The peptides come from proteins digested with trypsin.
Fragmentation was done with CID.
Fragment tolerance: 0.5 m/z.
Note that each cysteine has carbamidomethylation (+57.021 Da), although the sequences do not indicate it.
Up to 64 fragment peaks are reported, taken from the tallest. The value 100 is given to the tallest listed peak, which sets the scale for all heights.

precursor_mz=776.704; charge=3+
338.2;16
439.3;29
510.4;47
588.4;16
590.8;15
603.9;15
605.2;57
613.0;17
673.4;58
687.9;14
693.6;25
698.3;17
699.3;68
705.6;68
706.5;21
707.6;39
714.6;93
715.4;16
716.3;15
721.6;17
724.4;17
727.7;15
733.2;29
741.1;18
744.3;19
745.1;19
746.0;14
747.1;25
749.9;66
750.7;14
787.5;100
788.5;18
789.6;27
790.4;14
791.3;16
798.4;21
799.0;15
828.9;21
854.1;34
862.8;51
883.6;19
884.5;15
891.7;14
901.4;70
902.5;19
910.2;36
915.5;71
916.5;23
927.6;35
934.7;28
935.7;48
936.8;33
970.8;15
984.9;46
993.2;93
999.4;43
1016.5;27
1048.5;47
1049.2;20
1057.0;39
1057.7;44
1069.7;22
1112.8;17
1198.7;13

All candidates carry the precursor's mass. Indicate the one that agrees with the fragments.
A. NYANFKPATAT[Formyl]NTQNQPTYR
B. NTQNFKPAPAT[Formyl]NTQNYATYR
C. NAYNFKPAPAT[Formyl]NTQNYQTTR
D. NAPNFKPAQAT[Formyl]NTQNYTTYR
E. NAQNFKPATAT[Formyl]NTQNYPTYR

Option B.

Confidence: 85%
Matched peaks:
| m/z | ion |
|---|---|
| 338.2 | y2 |
| 439.3 | y3 |
| 510.4 | y4 |
| 590.8 | b11-H2O++ |
| 605.2 | b5 |
| 673.4 | y5 |
| 707.6 | b13++ |
| 714.6 | y12++ |
| 749.9 | y13++ |
| 787.5 | y6 |
| 788.5 | y6 M+1 |
| 798.4 | y14++ |
| 862.8 | y15++ |
| 883.6 | b8-H2O |
| 901.4 | b8 |
| 902.5 | b8 M+1 |
| 910.2 | b16++ |
| 915.5 | y7 |
| 916.5 | y7 M+1 |
| 935.7 | y16++ |
| 993.2 | y17++ |
| 1016.5 | y8 |
| 1057.0 | y18++ |
| 1069.7 | b10 |
| 1198.7 | b11 |